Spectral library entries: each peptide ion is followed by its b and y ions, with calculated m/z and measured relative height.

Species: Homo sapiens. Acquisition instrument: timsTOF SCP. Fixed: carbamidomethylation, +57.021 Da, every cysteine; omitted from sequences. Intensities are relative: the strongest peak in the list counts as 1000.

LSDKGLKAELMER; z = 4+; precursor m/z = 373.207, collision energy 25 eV
304.162=840 = y2+
435.202=500 = y3+
501.267=500 = b5+
548.286=1000 = y4+
614.351=613 = b6+
677.329=415 = y5+
748.366=340 = y6+
989.545=274 = y8+

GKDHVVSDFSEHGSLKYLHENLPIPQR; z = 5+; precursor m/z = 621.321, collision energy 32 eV
269.143=332 = b5++
301.151=185 = b3+
303.178=206 = y2+
305.687=248 = y5++
318.677=185 = b6++
400.230=1000 = y3+
419.706=290 = b8++
438.210=525 = b4+
493.241=252 = b9++
513.314=118 = y4+
536.757=202 = b10++
537.278=273 = b5+
552.301=365 = y9++
610.367=269 = y5+
636.346=420 = b6+
669.807=231 = b12++
723.378=151 = b7+
723.451=214 = y6+
741.834=323 = b14++
798.376=210 = b15++
810.965=214 = y13++
837.494=227 = y7+
838.405=248 = b8+
966.537=80 = y8+

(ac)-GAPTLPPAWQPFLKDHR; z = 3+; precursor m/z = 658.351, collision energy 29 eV
268.129=338 = b3+
312.178=600 = y2+
334.696=565 = y5++
369.177=883 = b4+
427.205=503 = y3+
456.756=400 = y7++
482.261=145 = b5+
555.300=324 = y4+
613.825=552 = y9++
649.344=634 = y10++
668.384=317 = y5+
697.870=600 = y11++
746.396=1000 = y12++
747.404=834 = b8+
802.938=145 = y13++
815.452=124 = y6+
853.462=248 = y14++
901.989=262 = y15++
912.505=152 = y7+
1040.564=269 = y8+
1226.643=76 = y9+

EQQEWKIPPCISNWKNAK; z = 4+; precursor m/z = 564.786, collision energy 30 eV
218.150=195 = y2+
332.193=982 = y3+
386.167=398 = b3+
460.288=434 = y4+
515.210=496 = b4+
609.308=682 = y10++
646.367=504 = y5+
657.835=283 = y11++
701.289=425 = b5+
760.410=416 = y6+
778.424=248 = y13++
847.442=1000 = y7+

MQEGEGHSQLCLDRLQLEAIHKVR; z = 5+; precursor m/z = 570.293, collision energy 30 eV
274.187=307 = y2+
326.716=590 = y5++
362.235=271 = y6++
402.282=1000 = y3+
426.756=404 = y7++
428.666=572 = b8++
539.341=560 = y4+
549.238=687 = b10++
603.870=78 = y10++
652.425=295 = y5+
681.920=422 = y11++
723.462=259 = y6+
795.976=114 = y13++
852.505=211 = y7+
875.991=440 = y14++
965.589=120 = y8+

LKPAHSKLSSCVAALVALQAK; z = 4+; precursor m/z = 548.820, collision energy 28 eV
218.150=750 = y2+
459.293=658 = y4+
530.330=1000 = y5+
605.324=763 = b11++
629.398=434 = y6+
634.367=724 = b6+
725.895=934 = b14++
742.482=290 = y7+
782.437=303 = b15++
884.556=710 = y9+

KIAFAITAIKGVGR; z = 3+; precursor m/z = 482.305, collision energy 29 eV
232.140=711 = y2+
242.186=625 = b2+
331.209=461 = y3+
350.727=779 = y7++
388.230=827 = y4+
401.251=461 = y8++
460.292=433 = b4+
493.311=836 = y10++
516.325=933 = y5+
531.329=327 = b5+
557.853=481 = b11++
566.846=471 = y11++
602.364=914 = y12++
629.409=914 = y6+
644.413=260 = b6+
658.906=711 = y13++
700.446=1000 = y7+
801.494=240 = y8+
816.498=183 = b8+
914.578=202 = y9+
985.615=404 = y10+

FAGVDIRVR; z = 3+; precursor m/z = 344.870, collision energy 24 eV
272.190=1000 = y4++
329.703=337 = y5++
379.238=526 = y6++
407.748=816 = y7++
430.288=374 = y3+
443.267=779 = y8++
543.373=226 = y4+
658.399=226 = y5+
757.468=268 = y6+
814.489=68 = y7+

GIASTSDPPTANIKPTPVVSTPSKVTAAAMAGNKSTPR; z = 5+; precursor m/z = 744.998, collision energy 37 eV
272.172=690 = y2+
373.219=857 = y3+
415.728=512 = y8++
460.251=810 = y4+
481.248=512 = y9++
517.262=893 = b6+
552.285=857 = y11++
588.346=274 = y5+
638.327=690 = y13++
687.862=786 = y14++
702.389=976 = y6+
759.411=488 = y7+
795.425=702 = y16++
830.448=583 = y8+
843.951=1000 = y17++
1032.526=893 = y10+
1275.647=428 = y13+

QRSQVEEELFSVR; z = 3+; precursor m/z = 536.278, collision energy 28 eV
274.187=233 = y2+
361.219=553 = y3+
364.688=660 = b6++
500.258=1000 = b4+
508.288=961 = y4+
550.273=534 = b9++
599.326=806 = b5+
621.372=485 = y5+
728.369=437 = b6+
750.414=476 = y6+
857.411=398 = b7+
879.457=87 = y7+